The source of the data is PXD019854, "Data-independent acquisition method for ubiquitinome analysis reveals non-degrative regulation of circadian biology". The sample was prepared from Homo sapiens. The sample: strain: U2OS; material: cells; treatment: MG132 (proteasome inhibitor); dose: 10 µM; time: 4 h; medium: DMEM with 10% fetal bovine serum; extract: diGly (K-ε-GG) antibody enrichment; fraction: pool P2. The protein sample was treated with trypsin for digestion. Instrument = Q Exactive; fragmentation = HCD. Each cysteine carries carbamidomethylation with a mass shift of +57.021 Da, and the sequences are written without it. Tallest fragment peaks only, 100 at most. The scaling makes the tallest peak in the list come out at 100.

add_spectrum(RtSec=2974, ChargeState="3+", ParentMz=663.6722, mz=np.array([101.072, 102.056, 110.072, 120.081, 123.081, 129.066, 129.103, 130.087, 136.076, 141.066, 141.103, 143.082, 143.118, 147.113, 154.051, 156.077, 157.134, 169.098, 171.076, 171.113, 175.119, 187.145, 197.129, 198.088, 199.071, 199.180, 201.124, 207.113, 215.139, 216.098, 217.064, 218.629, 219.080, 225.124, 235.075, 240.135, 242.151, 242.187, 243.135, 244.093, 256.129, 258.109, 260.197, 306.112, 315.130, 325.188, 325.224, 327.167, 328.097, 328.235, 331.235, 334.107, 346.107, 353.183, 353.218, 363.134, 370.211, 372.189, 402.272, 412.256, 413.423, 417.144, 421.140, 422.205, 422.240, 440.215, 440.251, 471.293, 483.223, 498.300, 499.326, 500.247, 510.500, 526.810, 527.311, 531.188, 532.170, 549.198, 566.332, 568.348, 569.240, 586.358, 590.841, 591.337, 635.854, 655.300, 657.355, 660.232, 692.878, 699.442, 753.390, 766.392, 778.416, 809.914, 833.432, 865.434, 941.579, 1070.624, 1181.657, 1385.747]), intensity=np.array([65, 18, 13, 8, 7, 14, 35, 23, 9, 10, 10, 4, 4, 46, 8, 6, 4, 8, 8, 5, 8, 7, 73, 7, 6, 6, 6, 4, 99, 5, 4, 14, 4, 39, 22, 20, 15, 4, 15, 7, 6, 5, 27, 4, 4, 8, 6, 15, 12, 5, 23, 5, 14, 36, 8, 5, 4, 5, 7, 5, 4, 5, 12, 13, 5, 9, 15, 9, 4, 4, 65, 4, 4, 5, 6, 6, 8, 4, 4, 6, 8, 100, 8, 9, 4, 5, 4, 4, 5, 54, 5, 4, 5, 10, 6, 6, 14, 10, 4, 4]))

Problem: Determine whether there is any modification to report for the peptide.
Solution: Yes, it bears oxidation on M5 and a diglycine remnant of ubiquitin on K10.

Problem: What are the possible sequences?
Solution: ELQSM[Oxidation]ADQEK[GG]ISPAALK
Conf.: almost certain, 99%
Alternative assignments: -

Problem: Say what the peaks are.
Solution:
- y_6, 586.358
- a_2, 215.139
- y_5, 499.326
- Imm-Q, 101.072
- y_7, 699.442
- y_1, 147.113
- b_2-H2O, 225.124
- b_3-H2O, 353.183
- y_1-H2O, 129.103
- y_2, 260.197
- y_3, 331.235
- y_1-NH3, 130.087
- SM[Oxidation] internal, 235.075
- PAA internal, 240.135
- a_1, 102.056
- SPAA internal, 327.167
- b_2, 243.135
- LQ internal, 242.151
- y_8, 941.579
- SM[Oxidation]AD internal, 421.140
- PA-CO internal, 141.103
- y_14(2+), 809.914
- y_9, 1070.624
- y_10-NH3(2+), 591.337
- y_8(2+), 471.293
- b_4-H2O, 440.215
- y_10-H2O(2+), 590.841
- PAAL internal, 353.218
- PA internal, 169.098
- QS-H2O internal, 198.088
- DQ internal, 244.093
- y_4, 402.272
- IS internal, 201.124
- y_15-NH3(2+), 865.434
- y_9-H2O(2+) isotope, 527.311
- SPA internal, 256.129
- y_6-H2O, 568.348
- QE internal, 258.109
- y_9-H2O(2+), 526.810
- EK[GG] internal, 372.189
- QSM[Oxidation] internal, 363.134
- y_12(2+), 692.878
- QS internal, 216.098
- M[Oxidation]AD internal, 334.107
- y_10-NH3, 1181.657
- y_2-H2O, 242.187
- M[Oxidation]A internal, 219.080
- SM[Oxidation]A internal, 306.112
- y_13(2+), 766.392
- ADQ internal, 315.130
- AA internal, 143.082
- SM[Oxidation]-H2O internal, 217.064
- QEK[GG] internal, 500.247
- y_11(2+), 657.355

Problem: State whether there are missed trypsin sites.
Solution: Missed cleavages: none.

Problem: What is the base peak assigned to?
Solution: The ion at m/z 586.358 is y_6, corresponding to the last 6 residues (SPAALK), charge 1+.

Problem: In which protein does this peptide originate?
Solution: Pyrroline-5-carboxylate reductase 2 (PYCR2, Q96C36), residues 267 to 283.